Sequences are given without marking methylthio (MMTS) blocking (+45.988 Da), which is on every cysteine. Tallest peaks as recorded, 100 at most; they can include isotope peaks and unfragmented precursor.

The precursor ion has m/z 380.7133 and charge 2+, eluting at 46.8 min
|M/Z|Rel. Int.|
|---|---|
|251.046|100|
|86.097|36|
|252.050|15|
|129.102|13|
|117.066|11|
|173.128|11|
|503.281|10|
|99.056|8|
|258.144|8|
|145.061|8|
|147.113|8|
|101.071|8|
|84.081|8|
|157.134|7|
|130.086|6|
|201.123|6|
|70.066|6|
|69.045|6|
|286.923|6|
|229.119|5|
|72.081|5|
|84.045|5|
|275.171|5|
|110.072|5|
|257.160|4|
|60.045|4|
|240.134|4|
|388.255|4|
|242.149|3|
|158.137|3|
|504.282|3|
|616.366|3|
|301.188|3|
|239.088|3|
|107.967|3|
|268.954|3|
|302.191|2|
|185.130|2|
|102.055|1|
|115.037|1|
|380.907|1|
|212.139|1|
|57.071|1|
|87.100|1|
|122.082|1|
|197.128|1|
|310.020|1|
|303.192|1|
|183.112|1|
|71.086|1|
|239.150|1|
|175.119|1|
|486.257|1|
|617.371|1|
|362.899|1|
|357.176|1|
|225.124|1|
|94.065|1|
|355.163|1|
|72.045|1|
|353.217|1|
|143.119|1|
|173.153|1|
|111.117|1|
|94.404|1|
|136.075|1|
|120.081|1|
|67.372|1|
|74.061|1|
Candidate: GSLDLQK
Estimated confidence: 98%
Competing matches: none found
Theoretical neutral mass: 759.4127 Da
Explained intensity: 40%
Neutral mass: 759.412 Da
Interpreted peaks: y1 (147.113), y2 (275.171), y3 (388.255), y4 (503.281), y5 (616.366), b2 (145.061), b3 (258.144), b5 (486.257), y1-18 (129.102), y1-17 (130.086), y2-18 (257.160), b3-18 (240.134), b4-18 (355.163), a2 (117.066), int(DLQ) (357.176), immonium S (60.045), immonium Q-17 (84.045), immonium K-17 (84.081), immonium L/I (86.097), immonium Q (101.071), immonium L/I iso1 (87.100), y4 iso1 (504.282), y5 iso1 (617.371)

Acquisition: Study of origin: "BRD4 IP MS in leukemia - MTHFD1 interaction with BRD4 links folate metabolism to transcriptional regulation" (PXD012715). Derived from Homo sapiens. Conditions of this sample: strain: MV4-11; material: nuclear extract of leukemia cells; treatment: anti-BRD4 pull-down; extract: BRD4 immunopurification, on-bead digest. enzyme=trypsin. Note that the data were acquired on Q Exactive with HCD fragmentation.